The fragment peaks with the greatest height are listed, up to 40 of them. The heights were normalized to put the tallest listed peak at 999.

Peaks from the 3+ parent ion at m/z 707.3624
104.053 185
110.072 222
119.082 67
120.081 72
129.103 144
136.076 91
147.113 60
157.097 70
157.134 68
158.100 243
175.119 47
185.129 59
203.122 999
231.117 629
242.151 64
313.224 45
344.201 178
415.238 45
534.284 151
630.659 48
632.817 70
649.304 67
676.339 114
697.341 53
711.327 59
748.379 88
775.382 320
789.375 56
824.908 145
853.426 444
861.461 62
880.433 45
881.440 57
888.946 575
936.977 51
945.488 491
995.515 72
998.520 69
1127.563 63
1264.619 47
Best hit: MVLAGVGVEHEHLVDC[Carbamidomethyl]ARK
Assignment confidence: 99%
Modifications: carbamidomethylation on C16 | Formula: C90H150N28O27S2 | Calculated mass: 2119.0667 Da | Error: -0.6 ppm | Intensity explained: 83% | Bonds covered: 13 of 18 | Organism: Homo sapiens | Precursor neutral mass: 2119.065 Da | Residues whose order the peaks leave open: M1-V2, G5-V6, G7-V8, C16-R18
Matched peaks:
immonium M	104.053
immonium H	110.072
y1-18	129.103
y1	147.113
internal-GV	157.097
internal-LA-28	157.134
internal-LA	185.129
a2	203.122
b2	231.117
internal-LAG	242.151
b3	344.201
b4	415.238
y4	534.284
y17^3	630.659
y10^2	632.817
y5	649.304
y11^2	697.341
y6	748.379
y13^2	775.382
y15^2	853.426
y7	861.461
y16-17^2	880.433
y16^2	888.946
y17-17^2	936.977
y17^2	945.488
y8	998.520
y9	1127.563
y10	1264.619

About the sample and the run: Material from Homo sapiens was analysed. Sample details: material: cells; extract: HLA class I bound peptides (immunoprecipitation); fraction: SCX fraction 3. Frag. method: HCD.